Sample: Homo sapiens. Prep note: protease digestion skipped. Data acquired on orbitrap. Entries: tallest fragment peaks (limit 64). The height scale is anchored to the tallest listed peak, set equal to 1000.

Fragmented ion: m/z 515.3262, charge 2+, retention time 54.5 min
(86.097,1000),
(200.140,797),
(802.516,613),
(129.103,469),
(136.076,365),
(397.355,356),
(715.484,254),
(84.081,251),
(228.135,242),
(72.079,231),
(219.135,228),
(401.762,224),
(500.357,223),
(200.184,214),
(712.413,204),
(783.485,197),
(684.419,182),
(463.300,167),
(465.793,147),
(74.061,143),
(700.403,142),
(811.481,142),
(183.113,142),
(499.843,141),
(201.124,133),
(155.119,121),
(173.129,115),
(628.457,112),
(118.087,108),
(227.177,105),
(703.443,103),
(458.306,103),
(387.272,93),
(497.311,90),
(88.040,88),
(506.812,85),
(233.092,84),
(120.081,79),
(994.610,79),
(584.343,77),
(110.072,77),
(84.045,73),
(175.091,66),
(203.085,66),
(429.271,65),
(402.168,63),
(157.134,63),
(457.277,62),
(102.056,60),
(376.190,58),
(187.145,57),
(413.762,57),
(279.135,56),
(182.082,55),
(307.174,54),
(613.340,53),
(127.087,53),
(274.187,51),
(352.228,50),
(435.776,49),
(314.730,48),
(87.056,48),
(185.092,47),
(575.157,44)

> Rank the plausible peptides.
NLSSKIIRV
Match confidence: near certain

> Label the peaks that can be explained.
{"86.10": "imm(L/I)", "200.14": "a2", "802.52": "y7", "715.48": "y6", "84.08": "imm(K-NH3)", "228.14": "b2", "72.08": "imm(V)", "401.76": "y7++", "500.36": "y4", "183.11": "int LS-H2O", "201.12": "int LS", "173.13": "int LS-CO", "628.46": "y5", "118.09": "y1", "227.18": "int II", "458.31": "y8++", "387.27": "y3", "506.81": "precursor-NH3++", "274.19": "y2", "314.73": "y5++", "87.06": "a1"}

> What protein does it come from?
Transforming growth factor beta activator LRRC33 (NRROS, Q86YC3), residues 622 to 630.

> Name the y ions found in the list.
y1, y2, y3, y4, y5, y6, y7 and y8.

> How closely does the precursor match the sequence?
The theoretical m/z is 515.3244, which gives an error of +3.5 ppm.

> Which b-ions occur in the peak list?
b2.